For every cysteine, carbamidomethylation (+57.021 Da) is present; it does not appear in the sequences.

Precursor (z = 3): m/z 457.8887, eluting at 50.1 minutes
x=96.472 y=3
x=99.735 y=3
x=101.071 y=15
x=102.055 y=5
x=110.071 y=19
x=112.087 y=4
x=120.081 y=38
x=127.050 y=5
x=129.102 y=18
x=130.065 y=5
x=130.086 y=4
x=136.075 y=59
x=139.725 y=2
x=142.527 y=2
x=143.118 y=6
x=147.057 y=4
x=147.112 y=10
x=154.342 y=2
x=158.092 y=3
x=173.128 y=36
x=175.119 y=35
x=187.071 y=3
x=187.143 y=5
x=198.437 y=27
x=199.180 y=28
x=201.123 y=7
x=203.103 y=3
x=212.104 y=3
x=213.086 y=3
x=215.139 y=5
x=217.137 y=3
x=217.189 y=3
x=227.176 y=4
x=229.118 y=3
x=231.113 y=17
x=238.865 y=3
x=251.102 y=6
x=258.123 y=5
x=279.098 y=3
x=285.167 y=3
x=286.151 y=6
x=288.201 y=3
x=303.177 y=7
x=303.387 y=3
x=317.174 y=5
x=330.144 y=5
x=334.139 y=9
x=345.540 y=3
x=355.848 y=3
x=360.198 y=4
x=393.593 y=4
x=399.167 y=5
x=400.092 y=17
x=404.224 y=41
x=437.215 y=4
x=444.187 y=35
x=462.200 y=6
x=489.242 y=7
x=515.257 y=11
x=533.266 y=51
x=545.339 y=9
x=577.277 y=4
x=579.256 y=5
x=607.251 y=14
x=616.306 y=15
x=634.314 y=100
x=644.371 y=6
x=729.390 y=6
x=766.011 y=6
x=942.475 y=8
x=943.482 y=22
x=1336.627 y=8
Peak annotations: 175.119 (y1), 303.177 (y2), 404.224 (y3), 533.266 (y4), 634.314 (y5), 462.200 (b4), 158.092 (y1-NH3), 285.167 (y2-H2O), 286.151 (y2-NH3), 515.257 (y4-H2O), 616.306 (y5-H2O), 729.390 (y6-H2O), 258.123 (b2-H2O), 330.144 (b3-NH3), 444.187 (b4-H2O), 607.251 (b5-H2O), 101.071 (a1), 187.071 (int(AD)), 187.143 (int(LT-CO)), 215.139 (int(LT)), 251.102 (int(DY-CO)), 279.098 (int(DY)), 334.139 (int(FAD)), 102.055 (imm(E)), 112.087 (imm(R-NH3)), 120.081 (imm(F)), 136.075 (imm(Y))
Hits:
  QFADYLTETQR, secure, 99%
Mods: none; Calculated mass: 1370.6466 Da; Intensity explained: 59%; Bond coverage: 6 of 10; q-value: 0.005; Residues whose order the peaks leave open: Q1-D4, Y5-L6

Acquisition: The origin of the sample is Schistosoma mansoni. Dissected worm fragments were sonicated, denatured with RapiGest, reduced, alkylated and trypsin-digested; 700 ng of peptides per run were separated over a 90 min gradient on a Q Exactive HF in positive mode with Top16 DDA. Sample details: material: esophageal fragment of adult worm; time: adult, 45 days after mouse infection. The digesting enzyme was trypsin. For these measurements the instrument was Q Exactive HF.